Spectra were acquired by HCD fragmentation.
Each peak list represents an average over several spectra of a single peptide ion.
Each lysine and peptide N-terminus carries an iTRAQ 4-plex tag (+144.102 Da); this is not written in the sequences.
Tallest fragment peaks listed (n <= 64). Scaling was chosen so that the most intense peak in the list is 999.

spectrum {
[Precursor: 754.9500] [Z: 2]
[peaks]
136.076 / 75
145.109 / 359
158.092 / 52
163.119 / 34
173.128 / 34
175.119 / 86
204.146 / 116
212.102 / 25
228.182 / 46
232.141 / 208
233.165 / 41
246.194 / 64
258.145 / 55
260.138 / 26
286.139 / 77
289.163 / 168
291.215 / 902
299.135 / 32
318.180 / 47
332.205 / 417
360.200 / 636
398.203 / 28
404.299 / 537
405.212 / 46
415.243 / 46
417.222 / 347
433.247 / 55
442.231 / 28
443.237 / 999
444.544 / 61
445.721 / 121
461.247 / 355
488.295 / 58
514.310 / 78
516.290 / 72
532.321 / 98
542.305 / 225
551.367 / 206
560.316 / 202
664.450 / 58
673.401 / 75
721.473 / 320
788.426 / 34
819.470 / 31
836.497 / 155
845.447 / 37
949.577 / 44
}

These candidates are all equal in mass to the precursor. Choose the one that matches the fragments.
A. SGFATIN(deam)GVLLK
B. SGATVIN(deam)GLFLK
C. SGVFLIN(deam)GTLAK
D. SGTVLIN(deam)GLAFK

Candidate B, SGATVIN(deam)GLFLK. For the b and y ions, the match counts are 4 for A, 15 for B, 3 for C and 3 for D.

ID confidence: confident
Peaks accounted for:
291.22	y1
404.30	y2
551.37	y3
664.45	y4
721.47	y5
836.50	y6
949.58	y7
232.14	b1
289.16	b2
360.20	b3
461.25	b4
560.32	b5
673.40	b6
788.43	b7
845.45	b8
819.47	y6-17
443.24	b4-18
542.31	b5-18
204.15	a1
332.21	a3
433.25	a4
532.32	a5
286.14	int IN(deam)G
318.18	int GLF
145.11	tag ion